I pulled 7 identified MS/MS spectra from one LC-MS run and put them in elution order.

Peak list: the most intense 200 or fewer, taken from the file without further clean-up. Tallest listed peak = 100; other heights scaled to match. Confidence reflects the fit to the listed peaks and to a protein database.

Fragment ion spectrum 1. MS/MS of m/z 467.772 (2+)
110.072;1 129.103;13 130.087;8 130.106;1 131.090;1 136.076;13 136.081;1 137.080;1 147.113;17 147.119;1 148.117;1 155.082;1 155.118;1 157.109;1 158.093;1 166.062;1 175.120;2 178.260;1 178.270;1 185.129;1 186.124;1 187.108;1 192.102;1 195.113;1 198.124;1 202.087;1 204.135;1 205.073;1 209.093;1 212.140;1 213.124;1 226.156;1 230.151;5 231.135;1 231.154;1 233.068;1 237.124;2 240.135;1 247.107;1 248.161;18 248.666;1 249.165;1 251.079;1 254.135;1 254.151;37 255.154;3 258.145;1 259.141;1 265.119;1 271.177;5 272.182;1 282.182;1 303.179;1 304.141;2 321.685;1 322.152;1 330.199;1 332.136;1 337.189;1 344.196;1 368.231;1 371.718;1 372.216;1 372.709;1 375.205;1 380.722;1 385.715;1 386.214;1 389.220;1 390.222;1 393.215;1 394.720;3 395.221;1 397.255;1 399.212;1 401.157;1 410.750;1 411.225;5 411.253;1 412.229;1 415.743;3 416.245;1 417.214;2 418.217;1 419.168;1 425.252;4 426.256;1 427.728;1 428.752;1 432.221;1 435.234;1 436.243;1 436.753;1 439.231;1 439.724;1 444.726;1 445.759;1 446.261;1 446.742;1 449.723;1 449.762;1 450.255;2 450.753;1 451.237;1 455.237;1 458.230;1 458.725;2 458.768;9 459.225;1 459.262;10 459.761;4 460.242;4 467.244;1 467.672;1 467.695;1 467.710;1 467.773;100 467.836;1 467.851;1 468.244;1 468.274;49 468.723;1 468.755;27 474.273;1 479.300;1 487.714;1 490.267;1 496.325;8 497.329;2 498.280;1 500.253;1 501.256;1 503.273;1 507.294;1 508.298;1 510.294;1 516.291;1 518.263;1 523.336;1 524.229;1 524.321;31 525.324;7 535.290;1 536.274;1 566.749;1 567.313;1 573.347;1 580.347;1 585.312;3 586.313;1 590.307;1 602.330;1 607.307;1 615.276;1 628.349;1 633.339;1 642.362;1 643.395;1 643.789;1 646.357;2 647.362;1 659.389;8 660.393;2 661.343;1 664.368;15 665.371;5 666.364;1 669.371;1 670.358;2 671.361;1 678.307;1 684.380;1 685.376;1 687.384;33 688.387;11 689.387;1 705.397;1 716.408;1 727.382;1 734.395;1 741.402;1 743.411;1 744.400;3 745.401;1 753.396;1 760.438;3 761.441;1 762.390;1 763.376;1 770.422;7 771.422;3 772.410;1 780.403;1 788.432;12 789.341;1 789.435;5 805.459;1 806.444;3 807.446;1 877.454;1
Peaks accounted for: 147.113: y1 +K, 204.135: y2 +G, 705.397: y7, 806.444: y8 +T, 230.151: b2 +KT, 393.215: b3 +Y, 490.267: b4 +P, 788.432: b8, 394.720: b8^2+, 129.103: y1-H2O, 130.087: y1-NH3, 186.124: y2-H2O, 187.108: y2-NH3, 212.140: b2-H2O, 213.124: b2-NH3, 375.205: b3-H2O, 237.124: b4-NH3^2+, 770.422: b8-H2O, 385.715: b8-H2O^2+, 760.438: a8, 458.768: p-H2O^2+, 459.262: p-NH3^2+, 467.773: p^2+, 240.135: int(PAA), 136.076: imm Y, 130.106: y1-H2O isotope, 131.090: y1-NH3 isotope, 137.080: imm Y isotope, 148.117: y1 isotope, 231.154: b2 isotope, 386.214: b8-H2O^2+ isotope, 395.221: b8^2+ isotope, 459.761: p-NH3^2+ isotope, 761.441: a8 isotope, 771.422: b8-H2O isotope, 789.435: b8 isotope, 807.446: y8 isotope
Possible peptides:
#1 KTYPAAVGK - probable
Theoretical neutral mass: 933.5284 Da; Cleavages seen: 6 of 8; Protein: IS630 family insertion sequence transposase domain-containing protein (NXC12_CH01107, A0AAN1BD53); Neutral mass: 933.529 Da
Apparently also in the isolation window: RFAQSATR (2+, m/z 468.75): 175.120: y1, 503.273: b4, 590.307: b5, 661.343: b6, 762.390: b7, 780.403: y7

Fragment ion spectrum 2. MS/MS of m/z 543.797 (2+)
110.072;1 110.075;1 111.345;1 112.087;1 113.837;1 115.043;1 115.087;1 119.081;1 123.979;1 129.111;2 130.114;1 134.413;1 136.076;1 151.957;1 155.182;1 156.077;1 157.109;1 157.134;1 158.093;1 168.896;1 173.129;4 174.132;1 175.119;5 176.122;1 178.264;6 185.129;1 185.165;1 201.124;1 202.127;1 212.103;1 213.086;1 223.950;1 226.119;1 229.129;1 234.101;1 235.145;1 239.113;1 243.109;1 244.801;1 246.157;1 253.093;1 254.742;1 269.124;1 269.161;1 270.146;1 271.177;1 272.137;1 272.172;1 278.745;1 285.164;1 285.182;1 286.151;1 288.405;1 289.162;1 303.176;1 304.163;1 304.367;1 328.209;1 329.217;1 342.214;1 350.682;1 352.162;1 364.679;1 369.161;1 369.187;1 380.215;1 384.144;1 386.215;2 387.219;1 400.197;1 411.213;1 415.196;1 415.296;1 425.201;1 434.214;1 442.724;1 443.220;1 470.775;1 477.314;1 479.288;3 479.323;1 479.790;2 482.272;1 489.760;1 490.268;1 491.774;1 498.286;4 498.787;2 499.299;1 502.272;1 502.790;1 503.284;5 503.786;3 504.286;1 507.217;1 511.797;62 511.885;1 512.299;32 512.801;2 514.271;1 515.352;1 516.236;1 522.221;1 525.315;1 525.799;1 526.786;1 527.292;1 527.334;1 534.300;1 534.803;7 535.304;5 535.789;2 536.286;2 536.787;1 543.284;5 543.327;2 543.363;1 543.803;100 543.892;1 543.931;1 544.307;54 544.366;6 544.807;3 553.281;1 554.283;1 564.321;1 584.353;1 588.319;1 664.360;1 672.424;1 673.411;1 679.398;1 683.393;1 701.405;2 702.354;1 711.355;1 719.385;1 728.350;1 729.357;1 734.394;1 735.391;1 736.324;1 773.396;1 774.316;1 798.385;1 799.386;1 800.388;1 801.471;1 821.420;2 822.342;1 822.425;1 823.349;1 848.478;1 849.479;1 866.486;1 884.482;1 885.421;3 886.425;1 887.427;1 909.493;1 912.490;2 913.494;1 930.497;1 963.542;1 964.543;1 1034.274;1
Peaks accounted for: 175.119: y1 +R, 527.334: y5, 584.353: y6 +G, 930.497: y10, 285.164: b3 +RGA, 728.350: b8, 364.679: b8^2+, 799.386: b9 +A, 400.197: b9^2+, 912.490: b10 +L, 157.109: y1-H2O, 158.093: y1-NH3, 271.177: y2-NH3, 342.214: y3-NH3, 866.486: y10-CH4SO, 735.391: b9-CH4SO, 848.478: b10-CH4SO, 884.482: a10, 511.797: p-CH4SO^2+, 112.087: imm R-NH3, 176.122: y1 isotope, 512.299: p-CH4SO^2+ isotope, 512.801: p-CH4SO^2+ 2nd isotope, 729.357: b8 isotope, 800.388: b9 isotope, 849.479: b10-CH4SO isotope, 913.494: b10 isotope
Possible peptides:
#1 RGAAM[+15.9949]GPAALR - probable
Theoretical neutral mass: 1085.5764 Da; Cleavages seen: 7 of 10; Protein: Arginase (argI, Q2K3I8); Neutral mass: 1085.579 Da

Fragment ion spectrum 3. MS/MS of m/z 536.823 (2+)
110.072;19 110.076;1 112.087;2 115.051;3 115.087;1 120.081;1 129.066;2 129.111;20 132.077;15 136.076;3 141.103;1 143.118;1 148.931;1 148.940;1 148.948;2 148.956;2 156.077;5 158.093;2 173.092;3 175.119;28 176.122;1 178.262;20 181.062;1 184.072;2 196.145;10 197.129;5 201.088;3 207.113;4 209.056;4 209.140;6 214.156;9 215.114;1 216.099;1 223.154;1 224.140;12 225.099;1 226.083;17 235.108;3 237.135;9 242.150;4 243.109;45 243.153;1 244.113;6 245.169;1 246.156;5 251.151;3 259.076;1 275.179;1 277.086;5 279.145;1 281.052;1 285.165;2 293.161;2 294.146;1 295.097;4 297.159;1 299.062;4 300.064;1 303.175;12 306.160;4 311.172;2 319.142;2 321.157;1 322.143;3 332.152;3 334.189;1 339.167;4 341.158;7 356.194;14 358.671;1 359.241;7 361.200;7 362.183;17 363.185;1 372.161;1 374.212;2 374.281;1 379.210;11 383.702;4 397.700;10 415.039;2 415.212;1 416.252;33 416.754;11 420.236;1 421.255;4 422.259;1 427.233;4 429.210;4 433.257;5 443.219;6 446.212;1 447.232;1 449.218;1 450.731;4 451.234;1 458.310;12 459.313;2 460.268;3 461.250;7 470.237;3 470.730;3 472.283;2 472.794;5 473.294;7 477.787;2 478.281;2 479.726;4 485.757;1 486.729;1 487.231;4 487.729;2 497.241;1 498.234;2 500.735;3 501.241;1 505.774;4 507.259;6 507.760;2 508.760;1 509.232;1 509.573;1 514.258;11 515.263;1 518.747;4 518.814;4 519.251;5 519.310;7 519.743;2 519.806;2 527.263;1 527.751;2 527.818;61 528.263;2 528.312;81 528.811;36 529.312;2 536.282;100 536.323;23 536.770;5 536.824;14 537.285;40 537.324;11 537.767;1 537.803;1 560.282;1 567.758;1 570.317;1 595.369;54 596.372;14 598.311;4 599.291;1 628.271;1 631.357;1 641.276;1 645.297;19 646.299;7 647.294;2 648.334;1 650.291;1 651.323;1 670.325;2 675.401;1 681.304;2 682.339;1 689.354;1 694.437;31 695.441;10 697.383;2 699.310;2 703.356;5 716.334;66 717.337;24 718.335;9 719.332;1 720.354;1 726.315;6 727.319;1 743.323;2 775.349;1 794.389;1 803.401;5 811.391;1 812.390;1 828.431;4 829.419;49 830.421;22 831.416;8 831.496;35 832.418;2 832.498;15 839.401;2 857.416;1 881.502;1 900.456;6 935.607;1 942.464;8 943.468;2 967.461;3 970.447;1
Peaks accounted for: 175.119: y1 +R, 246.156: y2 +A, 359.241: y3 +I, 458.310: y4 +V, 595.369: y5 +H, 694.437: y6 +V, 831.496: y7 +H, 416.252: y7^2+, 472.794: y8^2+ +L, 242.150: b2 +QL, 379.210: b3 +H, 478.281: b4 +V, 158.093: y1-NH3, 224.140: b2-H2O, 361.200: b3-H2O, 362.183: b3-NH3, 460.268: b4-H2O, 461.250: b4-NH3, 598.311: b5-NH3, 697.383: b6-NH3, 881.502: b8-NH3, 214.156: a2, 527.818: p-H2O^2+, 528.312: p-NH3^2+, 536.824: p^2+, 209.140: int(HV-CO), 223.154: int(LH-CO), 237.135: int(HV), 251.151: int(LH), 421.255: int(HVIA), 110.072: imm H, 112.087: imm R-NH3, 176.122: y1 isotope, 243.153: b2 isotope, 363.185: b3-NH3 isotope, 416.754: y7^2+ isotope, 422.259: int(HVIA) isotope, 459.313: y4 isotope, 528.811: p-NH3^2+ isotope, 529.312: p-NH3^2+ 2nd isotope, 537.324: p^2+ isotope, 596.372: y5 isotope, 695.441: y6 isotope, 832.498: y7 isotope
Possible peptides:
#1 QLHVHVIAR - confident
Theoretical neutral mass: 1071.6301 Da; Cleavages seen: 8 of 8; Protein: Hypothetical conserved protein (RHE_CH00127, Q2KDY4); Neutral mass: 1071.631 Da
Apparently also in the isolation window: NQIAMAHMR (2+, m/z 536.26): 243.109: b2, 306.160: y2, 356.194: b3, 427.233: b4, 443.219: y3, 514.258: y4, 645.297: y5, 716.334: y6, 829.419: y7

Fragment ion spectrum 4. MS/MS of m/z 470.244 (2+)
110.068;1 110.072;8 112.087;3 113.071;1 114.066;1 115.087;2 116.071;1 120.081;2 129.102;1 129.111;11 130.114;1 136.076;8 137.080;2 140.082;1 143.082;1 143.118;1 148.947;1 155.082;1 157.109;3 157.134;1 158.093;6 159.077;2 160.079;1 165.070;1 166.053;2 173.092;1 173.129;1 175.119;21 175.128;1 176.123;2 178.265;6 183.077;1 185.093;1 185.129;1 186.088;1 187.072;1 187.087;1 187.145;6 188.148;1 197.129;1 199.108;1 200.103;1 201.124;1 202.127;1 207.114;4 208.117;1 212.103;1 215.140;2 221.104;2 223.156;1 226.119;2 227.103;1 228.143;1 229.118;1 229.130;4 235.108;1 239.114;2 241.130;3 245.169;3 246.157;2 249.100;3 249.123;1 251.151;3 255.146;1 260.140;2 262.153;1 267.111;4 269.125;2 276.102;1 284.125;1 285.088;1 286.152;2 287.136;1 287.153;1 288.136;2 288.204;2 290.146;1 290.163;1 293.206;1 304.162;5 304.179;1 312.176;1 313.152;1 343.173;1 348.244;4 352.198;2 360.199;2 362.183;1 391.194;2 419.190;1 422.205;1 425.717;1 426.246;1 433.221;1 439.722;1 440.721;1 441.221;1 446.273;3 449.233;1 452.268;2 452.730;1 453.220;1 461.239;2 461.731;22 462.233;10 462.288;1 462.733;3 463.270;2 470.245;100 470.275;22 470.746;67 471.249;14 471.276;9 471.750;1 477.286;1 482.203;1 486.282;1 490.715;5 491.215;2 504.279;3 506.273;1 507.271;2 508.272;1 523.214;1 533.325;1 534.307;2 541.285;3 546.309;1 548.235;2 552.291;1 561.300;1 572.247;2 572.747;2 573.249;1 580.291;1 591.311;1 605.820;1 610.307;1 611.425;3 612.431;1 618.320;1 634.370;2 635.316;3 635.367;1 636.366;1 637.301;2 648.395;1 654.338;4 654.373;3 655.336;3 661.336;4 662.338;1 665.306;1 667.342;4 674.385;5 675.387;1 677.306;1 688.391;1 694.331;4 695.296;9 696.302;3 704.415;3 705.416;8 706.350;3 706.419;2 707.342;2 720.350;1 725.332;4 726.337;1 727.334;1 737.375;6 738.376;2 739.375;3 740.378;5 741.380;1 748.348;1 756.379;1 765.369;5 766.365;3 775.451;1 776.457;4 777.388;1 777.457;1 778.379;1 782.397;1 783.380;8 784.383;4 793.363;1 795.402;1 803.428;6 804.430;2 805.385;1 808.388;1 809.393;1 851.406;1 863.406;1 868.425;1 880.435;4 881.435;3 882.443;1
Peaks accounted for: 175.119: y1 +R, 246.157: y2 +A, 360.199: y4 +GG, 507.271: y5 +F, 654.338: y6 +F, 783.380: y7 +E, 286.152: b2 +RE, 433.221: b3 +F, 580.291: b4 +F, 694.331: b6 +GG, 765.369: b7 +A, 157.109: y1-H2O, 158.093: y1-NH3, 229.130: y2-NH3, 343.173: y4-NH3, 269.125: b2-NH3, 677.306: b6-NH3, 748.348: b7-NH3, 552.291: a4, 737.375: a7, 461.239: p-H2O^2+, 461.731: p-NH3^2+, 470.245: p^2+, 186.088: int(GGA), 112.087: imm R-NH3, 120.081: imm F, 176.123: y1 isotope, 287.153: b2 isotope, 462.233: p-NH3^2+ isotope, 462.733: p-NH3^2+ 2nd isotope, 470.746: p^2+ isotope, 471.249: p^2+ 2nd isotope, 471.750: p^2+ 3rd isotope, 508.272: y5 isotope, 738.376: a7 isotope, 766.365: b7 isotope, 784.383: y7 isotope
Possible peptides:
#1 REFFGGAR - confident
Theoretical neutral mass: 938.4722 Da; Cleavages seen: 6 of 7; Protein: Galactosyltransferase protein (pssJ, Q2K5A4); Neutral mass: 938.473 Da

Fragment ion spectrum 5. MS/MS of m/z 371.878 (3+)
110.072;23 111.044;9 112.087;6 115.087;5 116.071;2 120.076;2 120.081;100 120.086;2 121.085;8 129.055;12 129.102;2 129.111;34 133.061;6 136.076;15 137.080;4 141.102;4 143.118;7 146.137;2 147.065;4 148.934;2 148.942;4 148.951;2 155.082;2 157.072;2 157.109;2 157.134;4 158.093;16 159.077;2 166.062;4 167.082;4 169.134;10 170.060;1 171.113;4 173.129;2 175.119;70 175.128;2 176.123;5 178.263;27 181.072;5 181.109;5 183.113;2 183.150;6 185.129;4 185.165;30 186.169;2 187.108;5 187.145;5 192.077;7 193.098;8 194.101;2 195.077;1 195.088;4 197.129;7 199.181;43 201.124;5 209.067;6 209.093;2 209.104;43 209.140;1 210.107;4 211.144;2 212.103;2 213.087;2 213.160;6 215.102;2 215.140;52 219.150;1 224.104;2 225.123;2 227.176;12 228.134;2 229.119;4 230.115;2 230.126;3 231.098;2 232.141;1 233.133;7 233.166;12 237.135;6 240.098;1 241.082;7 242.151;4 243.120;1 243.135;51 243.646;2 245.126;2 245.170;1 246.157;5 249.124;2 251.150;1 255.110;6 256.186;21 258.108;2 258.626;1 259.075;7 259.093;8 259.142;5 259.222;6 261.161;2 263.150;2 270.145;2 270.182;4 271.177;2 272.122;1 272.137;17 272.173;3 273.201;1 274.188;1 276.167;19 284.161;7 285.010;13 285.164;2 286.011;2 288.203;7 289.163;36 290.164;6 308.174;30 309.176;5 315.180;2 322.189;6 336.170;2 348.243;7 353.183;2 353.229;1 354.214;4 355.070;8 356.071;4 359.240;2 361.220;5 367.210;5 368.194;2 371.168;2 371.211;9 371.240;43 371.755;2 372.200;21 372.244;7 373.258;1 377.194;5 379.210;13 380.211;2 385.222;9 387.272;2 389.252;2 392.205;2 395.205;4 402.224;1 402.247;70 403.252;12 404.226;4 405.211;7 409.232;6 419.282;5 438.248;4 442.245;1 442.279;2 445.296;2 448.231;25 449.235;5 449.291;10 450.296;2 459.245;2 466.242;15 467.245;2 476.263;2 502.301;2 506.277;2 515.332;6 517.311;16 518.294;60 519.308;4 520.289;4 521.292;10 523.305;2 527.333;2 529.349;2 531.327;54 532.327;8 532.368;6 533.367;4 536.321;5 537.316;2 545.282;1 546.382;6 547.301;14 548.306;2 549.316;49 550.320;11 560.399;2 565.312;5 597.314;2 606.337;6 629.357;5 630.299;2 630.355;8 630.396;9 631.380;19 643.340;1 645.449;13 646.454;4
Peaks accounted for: 175.119: y1 +R, 289.163: y2 +N, 402.247: y3 +L, 549.316: y4 +F, 209.104: b2 +AH, 308.174: b3 +V, 379.210: b4 +A, 466.242: b5 +S, 565.312: b6 +V, 157.109: y1-H2O, 158.093: y1-NH3, 272.137: y2-NH3, 385.222: y3-NH3, 448.231: b5-H2O, 547.301: b6-H2O, 404.226: b8-H2O^2+, 181.109: a2, 438.248: a5, 537.316: a6, 395.205: int(HVAS), 110.072: imm H, 112.087: imm R-NH3, 120.081: imm F, 121.085: imm F isotope, 176.123: y1 isotope, 210.107: b2 isotope, 290.164: y2 isotope, 309.176: b3 isotope, 380.211: b4 isotope, 403.252: y3 isotope, 449.235: b5-H2O isotope, 467.245: b5 isotope, 548.306: b6-H2O isotope, 550.320: y4 isotope
Possible peptides:
#1 AHVASVFLNR - confident
Theoretical neutral mass: 1112.6091 Da; Cleavages seen: 8 of 9; Protein: Endolytic murein transglycosylase (mltG, Q2KA87); Neutral mass: 1112.612 Da

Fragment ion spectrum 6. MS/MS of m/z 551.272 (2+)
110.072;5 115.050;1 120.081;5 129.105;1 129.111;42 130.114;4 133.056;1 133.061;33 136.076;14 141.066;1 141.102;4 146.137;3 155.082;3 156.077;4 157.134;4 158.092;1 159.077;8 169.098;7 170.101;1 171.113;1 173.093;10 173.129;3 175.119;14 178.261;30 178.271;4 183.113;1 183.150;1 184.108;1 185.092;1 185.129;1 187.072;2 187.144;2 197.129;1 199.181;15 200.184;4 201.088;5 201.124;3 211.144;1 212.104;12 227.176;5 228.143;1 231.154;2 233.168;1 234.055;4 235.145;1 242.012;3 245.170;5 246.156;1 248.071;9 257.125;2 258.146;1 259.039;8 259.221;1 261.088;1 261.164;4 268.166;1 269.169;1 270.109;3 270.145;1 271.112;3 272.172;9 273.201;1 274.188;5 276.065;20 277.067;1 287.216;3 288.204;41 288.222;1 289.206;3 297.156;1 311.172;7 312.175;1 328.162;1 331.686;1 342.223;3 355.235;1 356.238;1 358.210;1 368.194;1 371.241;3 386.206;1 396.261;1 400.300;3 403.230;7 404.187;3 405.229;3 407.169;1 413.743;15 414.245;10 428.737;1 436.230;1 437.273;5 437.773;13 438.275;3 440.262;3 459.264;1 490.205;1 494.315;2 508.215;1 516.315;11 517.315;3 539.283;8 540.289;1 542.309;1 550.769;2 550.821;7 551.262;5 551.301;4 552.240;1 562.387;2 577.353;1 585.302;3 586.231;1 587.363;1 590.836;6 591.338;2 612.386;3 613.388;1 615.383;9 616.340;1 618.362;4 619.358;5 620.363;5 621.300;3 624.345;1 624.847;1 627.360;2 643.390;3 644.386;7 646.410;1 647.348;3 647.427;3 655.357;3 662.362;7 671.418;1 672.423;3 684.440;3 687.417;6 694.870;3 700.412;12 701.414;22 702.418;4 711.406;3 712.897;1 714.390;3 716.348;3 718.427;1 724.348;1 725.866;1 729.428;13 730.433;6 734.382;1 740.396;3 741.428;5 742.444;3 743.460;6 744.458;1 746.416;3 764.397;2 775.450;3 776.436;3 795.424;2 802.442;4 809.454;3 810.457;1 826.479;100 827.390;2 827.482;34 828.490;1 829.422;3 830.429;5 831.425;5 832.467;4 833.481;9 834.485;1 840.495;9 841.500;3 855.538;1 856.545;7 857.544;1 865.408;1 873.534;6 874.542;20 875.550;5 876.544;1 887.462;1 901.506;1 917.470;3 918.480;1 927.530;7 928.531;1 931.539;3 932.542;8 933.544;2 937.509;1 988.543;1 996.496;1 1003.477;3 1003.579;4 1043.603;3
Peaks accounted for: 175.119: y1 +R, 288.204: y2 +I, 403.230: y3 +D, 516.315: y4 +I, 615.383: y5 +V, 729.428: y6 +N, 826.479: y7 +P, 413.743: y7^2+, 276.065: b2 +DC[+57.0215], 586.231: b5 +PNV, 158.092: y1-NH3, 386.206: y3-NH3, 809.454: y7-NH3, 405.229: y7-NH3^2+, 248.071: a2, 311.172: int(PNV), 539.283: int(PNVID), 277.067: b2 isotope, 289.206: y2 isotope, 312.175: int(PNV) isotope, 414.245: y7^2+ isotope, 517.315: y4 isotope, 540.289: int(PNVID) isotope, 730.433: y6 isotope, 810.457: y7-NH3 isotope, 827.482: y7 isotope, 828.490: y7 2nd isotope
Possible peptides:
#1 DC[+57.0215]PNVIDIR - confident
Theoretical neutral mass: 1100.5284 Da; Cleavages seen: 7 of 8; Protein: Probable adenosylmethionine--8-amino-7-oxononanoate aminotransferaseprotein (RHE_CH03090, Q2K5N0); Neutral mass: 1100.529 Da

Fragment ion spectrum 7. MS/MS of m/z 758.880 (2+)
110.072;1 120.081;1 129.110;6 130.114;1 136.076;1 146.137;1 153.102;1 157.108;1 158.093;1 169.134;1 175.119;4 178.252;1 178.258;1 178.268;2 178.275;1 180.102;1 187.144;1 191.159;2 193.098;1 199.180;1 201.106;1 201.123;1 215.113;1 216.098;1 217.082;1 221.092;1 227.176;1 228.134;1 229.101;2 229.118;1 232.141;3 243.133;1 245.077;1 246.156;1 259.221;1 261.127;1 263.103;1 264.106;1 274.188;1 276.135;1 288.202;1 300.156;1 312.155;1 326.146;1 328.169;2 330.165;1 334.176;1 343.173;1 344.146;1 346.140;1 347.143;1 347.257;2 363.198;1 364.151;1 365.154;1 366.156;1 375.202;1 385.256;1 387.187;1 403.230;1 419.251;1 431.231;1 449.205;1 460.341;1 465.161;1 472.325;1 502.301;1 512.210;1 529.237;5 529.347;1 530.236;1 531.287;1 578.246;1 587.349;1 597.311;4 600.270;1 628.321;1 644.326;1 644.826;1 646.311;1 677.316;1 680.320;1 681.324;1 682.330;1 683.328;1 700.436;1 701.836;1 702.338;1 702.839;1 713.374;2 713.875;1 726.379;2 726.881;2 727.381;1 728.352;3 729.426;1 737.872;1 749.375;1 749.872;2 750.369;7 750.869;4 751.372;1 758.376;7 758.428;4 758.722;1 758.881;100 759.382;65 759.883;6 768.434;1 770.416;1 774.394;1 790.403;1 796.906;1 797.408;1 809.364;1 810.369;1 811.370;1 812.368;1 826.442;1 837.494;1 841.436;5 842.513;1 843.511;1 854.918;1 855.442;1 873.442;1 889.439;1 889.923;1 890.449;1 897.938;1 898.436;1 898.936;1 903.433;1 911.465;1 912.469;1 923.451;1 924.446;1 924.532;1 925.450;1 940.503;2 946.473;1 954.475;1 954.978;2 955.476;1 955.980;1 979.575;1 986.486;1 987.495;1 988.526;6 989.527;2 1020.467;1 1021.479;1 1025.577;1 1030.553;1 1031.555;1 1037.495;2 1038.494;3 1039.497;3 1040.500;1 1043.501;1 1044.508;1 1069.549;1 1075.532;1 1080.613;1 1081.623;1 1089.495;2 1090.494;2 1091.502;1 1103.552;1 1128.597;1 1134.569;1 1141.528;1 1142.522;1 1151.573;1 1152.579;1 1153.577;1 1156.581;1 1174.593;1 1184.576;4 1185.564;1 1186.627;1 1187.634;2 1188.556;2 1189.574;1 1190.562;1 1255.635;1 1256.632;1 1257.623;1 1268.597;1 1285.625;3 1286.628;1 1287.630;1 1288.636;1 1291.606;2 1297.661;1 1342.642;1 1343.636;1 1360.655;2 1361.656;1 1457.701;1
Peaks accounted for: 175.119: y1 +R, 232.141: y2 +G, 531.287: y5 +GLE, 988.526: y9, 1103.552: y10 +D, 1174.593: y11 +A, 1360.655: y13 +GE, 343.173: b3 +RGE, 529.237: b5 +AD, 600.270: b6 +A, 826.442: b8 +LI, 1043.501: b10 +C[+57.0215]G, 1156.581: b11 +L, 1285.625: b12 +E, 1342.642: b13 +G, 157.108: y1-H2O, 158.093: y1-NH3, 215.113: y2-NH3, 326.146: b3-NH3, 512.210: b5-NH3, 1268.597: b12-NH3, 1257.623: a12, 749.872: p-H2O^2+, 750.369: p-NH3^2+, 758.881: p^2+, 300.156: int(DAL), 530.236: b5 isotope, 750.869: p-NH3^2+ isotope, 751.372: p-NH3^2+ 2nd isotope, 759.382: p^2+ isotope, 759.883: p^2+ 2nd isotope, 989.527: y9 isotope, 1044.508: b10 isotope, 1286.628: b12 isotope, 1287.630: b12 2nd isotope, 1288.636: b12 3rd isotope, 1343.636: b13 isotope, 1361.656: y13 isotope
Possible peptides:
#1 RGEADALIC[+57.0215]GLEGR - confident
Theoretical neutral mass: 1515.7464 Da; Cleavages seen: 11 of 13; Protein: Malate dehydrogenase (Oxaloacetate decarboxylating) (NADP+) protein (dme, Q2K7Q1); Neutral mass: 1515.745 Da

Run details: Taxon: Rhizobium etli CFN 42. Recorded for this sample: strain: CFN42; material: free-living cells; setting: free-living culture; time: 6 h growth; medium: minimal medium with ammonium chloride and succinate. The peptides result from digestion with trypsin. Mass spectrometer LTQ, fragmentation HCD.